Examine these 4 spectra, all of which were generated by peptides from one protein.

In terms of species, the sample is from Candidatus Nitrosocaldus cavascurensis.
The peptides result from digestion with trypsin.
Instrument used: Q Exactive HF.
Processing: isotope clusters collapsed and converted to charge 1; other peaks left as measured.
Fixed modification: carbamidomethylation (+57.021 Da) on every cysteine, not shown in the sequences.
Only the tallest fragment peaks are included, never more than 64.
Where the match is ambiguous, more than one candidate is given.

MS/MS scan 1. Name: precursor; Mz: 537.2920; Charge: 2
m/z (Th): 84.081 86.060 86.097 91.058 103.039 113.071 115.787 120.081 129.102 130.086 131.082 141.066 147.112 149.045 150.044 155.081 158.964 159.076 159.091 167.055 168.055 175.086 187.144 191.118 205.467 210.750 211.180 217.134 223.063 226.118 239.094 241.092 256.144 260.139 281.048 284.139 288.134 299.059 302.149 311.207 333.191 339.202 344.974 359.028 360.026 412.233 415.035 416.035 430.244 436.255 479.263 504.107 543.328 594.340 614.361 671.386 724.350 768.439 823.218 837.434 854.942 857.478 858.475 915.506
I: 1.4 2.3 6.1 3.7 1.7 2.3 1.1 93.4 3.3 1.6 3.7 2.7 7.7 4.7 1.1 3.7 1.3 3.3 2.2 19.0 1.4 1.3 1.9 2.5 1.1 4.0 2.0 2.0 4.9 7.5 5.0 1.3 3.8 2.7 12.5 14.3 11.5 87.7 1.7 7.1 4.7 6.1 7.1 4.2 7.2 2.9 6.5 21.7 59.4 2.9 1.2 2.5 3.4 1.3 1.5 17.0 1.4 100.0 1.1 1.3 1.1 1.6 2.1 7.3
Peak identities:
147.112 → y1
333.191 → y2
430.244 → y3
543.328 → y4
614.361 → y5
671.386 → y6
768.439 → y7
915.506 → y8
159.076 → b2
129.102 → y1-H2O
130.086 → y1-NH3
412.233 → y3-H2O
141.066 → b2-H2O
288.134 → b3-H2O
131.082 → a2
155.081 → int(PG)
226.118 → int(PGA)
256.144 → int(PW-CO)
284.139 → int(PW)
302.149 → int(FPG)
339.202 → int(PGAI)
436.255 → int(PGAIP)
84.081 → Imm-K-NH3
86.097 → Imm-L/I
120.081 → Imm-F
159.091 → Imm-W
Match: GTFPGAIPWK (very strong)

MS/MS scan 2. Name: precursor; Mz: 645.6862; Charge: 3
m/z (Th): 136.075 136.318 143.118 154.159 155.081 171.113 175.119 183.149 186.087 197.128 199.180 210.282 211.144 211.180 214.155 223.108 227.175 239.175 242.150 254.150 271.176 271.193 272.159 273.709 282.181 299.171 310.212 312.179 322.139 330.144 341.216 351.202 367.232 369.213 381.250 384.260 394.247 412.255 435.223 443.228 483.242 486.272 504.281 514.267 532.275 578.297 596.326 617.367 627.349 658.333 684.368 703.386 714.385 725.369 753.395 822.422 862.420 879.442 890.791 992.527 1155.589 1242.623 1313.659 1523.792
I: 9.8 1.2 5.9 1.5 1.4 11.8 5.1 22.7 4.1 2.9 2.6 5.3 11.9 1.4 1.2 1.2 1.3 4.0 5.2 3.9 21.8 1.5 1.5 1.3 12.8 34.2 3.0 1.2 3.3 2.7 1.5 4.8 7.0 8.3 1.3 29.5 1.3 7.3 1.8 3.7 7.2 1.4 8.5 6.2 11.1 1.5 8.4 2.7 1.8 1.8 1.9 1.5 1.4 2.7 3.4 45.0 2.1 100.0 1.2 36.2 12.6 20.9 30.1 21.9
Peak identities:
175.119 → y1
312.179 → y2
483.242 → y4
596.326 → y5
725.369 → y6
822.422 → y7
879.442 → y8
992.527 → y9
1155.589 → y10
578.297 → y10^2
1242.623 → y11
1313.659 → y12
1523.792 → y14
171.113 → b2
242.150 → b3
299.171 → b4
412.255 → b5
862.420 → y8-NH3
753.395 → y14-H2O^2
394.247 → b5-H2O
143.118 → a2
214.155 → a3
271.176 → a4
384.260 → a5
155.081 → int(GP)
183.149 → int(IP-CO)
186.087 → int(GAG)
211.144 → int(IP)
254.150 → int(IAS-H2O)
272.159 → int(IAS)
282.181 → int(PIA)
322.139 → int(ASY)
369.213 → int(PIAS)
381.250 → int(GIPI)
435.223 → int(IASY)
532.275 → int(PIASY)
136.075 → Imm-Y
Match: LGAGIPIASYIGPEINGHR (very strong)

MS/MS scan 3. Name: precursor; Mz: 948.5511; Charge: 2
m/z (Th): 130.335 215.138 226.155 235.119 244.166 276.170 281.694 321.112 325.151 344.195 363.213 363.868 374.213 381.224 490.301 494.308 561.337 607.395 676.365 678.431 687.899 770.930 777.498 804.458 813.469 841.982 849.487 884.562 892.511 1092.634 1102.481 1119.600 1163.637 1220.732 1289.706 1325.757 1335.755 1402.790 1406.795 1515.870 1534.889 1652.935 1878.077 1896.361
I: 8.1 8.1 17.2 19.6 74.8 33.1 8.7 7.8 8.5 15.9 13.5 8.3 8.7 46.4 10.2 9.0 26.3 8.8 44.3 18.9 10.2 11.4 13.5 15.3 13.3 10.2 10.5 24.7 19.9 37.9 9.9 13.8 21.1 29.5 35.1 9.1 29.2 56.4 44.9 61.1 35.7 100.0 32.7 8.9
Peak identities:
244.166 → y2
381.224 → y3
494.308 → y4
607.395 → y5
678.431 → y6
777.498 → y7
1092.634 → y10
1220.732 → y11
1335.755 → y12
1406.795 → y13
1534.889 → y14
215.138 → b2
490.301 → b4
561.337 → b5
676.365 → b6
804.458 → b7
1119.600 → b10
1289.706 → b12
1402.790 → b13
1515.870 → b14
1652.935 → b15
226.155 → y2-H2O
363.213 → y3-H2O
344.195 → b3-H2O
235.119 → int(HP)
276.170 → int(FK)
Match: LTFKADKSIDVAILHPK (very strong)

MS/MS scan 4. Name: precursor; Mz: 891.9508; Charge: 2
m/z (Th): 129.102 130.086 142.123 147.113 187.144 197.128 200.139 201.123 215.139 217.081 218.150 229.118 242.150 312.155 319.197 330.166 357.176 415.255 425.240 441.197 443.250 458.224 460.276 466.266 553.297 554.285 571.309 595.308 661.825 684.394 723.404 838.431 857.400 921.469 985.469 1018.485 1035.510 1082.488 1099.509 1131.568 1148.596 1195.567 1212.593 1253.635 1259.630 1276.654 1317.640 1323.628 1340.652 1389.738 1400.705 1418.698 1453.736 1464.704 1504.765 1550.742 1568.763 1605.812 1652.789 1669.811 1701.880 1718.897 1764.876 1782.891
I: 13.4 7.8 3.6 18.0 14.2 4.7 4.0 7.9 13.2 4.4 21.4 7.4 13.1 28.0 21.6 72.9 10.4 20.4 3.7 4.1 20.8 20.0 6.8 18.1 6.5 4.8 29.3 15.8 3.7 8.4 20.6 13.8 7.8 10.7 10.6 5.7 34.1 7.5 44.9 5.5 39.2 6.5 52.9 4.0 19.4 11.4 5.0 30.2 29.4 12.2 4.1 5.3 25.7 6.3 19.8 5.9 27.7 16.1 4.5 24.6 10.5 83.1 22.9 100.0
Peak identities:
147.113 → y1
218.150 → y2
319.197 → y3
466.266 → y4
595.308 → y5
723.404 → y6
838.431 → y7
985.469 → y8
1099.509 → y9
1212.593 → y10
1340.652 → y11
1453.736 → y12
1568.763 → y13
1669.811 → y14
215.139 → b2
330.166 → b3
443.250 → b4
571.309 → b5
684.394 → b6
1317.640 → b11
1464.704 → b12
129.102 → y1-H2O
130.086 → y1-NH3
200.139 → y2-H2O
201.123 → y2-NH3
921.469 → y8-CH4SO
1035.510 → y9-CH4SO
1082.488 → y9-NH3
1148.596 → y10-CH4SO
1195.567 → y10-NH3
1276.654 → y11-CH4SO
1323.628 → y11-NH3
661.825 → y11-H2O^2
1389.738 → y12-CH4SO
1504.765 → y13-CH4SO
1550.742 → y13-H2O
1605.812 → y14-CH4SO
1652.789 → y14-NH3
197.128 → b2-H2O
312.155 → b3-H2O
425.240 → b4-H2O
553.297 → b5-H2O
554.285 → b5-NH3
1253.635 → b11-CH4SO
1400.705 → b12-CH4SO
187.144 → a2
415.255 → a4
1782.891 → precursor
217.081 → int(TD)
229.118 → int(DL)
242.150 → int(LQ)
357.176 → int(DLQ)
458.224 → int(TDLQ)
Match: ITDLQLNM(ox)DKEFTAK (very strong)

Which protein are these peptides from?
YNCE-like beta-propeller domain-containing protein (NCAV_0415, A0A2K5APS5).

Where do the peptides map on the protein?
LTFKADKSIDVAILHPK (74-90), GTFPGAIPWK (91-100), ITDLQLNMDKEFTAK (211-225), LGAGIPIASYIGPEINGHR (511-529).

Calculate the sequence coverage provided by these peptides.
The protein has 716 residues and they cover 61 of them (9%).